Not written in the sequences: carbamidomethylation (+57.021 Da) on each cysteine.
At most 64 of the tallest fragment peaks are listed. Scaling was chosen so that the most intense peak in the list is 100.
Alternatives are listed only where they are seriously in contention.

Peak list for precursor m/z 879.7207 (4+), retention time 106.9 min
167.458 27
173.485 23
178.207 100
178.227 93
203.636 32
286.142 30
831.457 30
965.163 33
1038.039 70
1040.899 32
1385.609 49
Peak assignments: 831.457 y15^2+, 1038.039 y19^2+, 286.142 b3
Proposed sequence: DAVLLLFANKQDLPNAMAISEMTDKLGLQSLR (0.60)

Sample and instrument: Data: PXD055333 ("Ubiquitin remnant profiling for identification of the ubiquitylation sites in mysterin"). The sample was prepared from Homo sapiens. Digestion: trypsin. The instrument was Orbitrap Fusion Lumos, and the fragmentation method was HCD.